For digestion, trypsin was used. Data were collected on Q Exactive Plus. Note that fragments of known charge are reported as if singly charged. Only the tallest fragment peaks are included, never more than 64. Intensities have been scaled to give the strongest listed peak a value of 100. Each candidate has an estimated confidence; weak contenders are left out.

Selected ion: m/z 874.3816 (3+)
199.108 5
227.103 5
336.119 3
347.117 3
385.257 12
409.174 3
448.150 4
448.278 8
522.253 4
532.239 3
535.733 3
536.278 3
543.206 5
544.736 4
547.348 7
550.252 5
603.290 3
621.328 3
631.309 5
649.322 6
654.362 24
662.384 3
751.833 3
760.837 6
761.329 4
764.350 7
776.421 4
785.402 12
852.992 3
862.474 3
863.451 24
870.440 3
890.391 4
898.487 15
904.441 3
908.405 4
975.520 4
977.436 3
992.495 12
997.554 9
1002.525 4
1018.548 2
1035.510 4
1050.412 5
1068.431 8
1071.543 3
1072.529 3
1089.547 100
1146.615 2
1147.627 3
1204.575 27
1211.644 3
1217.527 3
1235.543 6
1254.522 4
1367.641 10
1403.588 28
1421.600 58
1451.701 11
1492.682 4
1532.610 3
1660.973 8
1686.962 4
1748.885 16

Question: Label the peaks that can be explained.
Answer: 199.108: internal PE-CO | 227.103: internal PE | 336.119: internal N[Deamidated]GY | 347.117: internal C[Carbamidomethyl]W | 448.278: y4+ | 532.239: b5-H2O+ | 543.206: internal PESND | 547.348: y5+ | 550.252: b5+ | 621.328: a6+ | 631.309: b6-H2O+ | 649.322: b6+ | 764.350: b7+ | 776.421: y7+ | 863.451: y8+ | 890.391: b9-H2O+ | 908.405: b9+ | 992.495: y9+ | 1068.431: b10+ | 1071.543: y10-H2O+ | 1072.529: y10-NH3+ | 1089.547: y10+ | 1204.575: y11+ | 1254.522: b11+ | 1367.641: y12+ | 1532.610: b13+

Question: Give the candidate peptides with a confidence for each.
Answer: TN[Deamidated]GYIVDGSC[Carbamidomethyl]WYDPESNDVSTLK, high, 95%

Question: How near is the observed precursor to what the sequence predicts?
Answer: The error is -1.7 ppm, given a calculated m/z of 874.3831.

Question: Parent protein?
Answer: Phage tail sheath protein (HWQ14_08380, A0A7H8UCX9), residues 336 to 358; it is shared, with other genes numbering 1.

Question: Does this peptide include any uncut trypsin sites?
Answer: Missed sites: 0.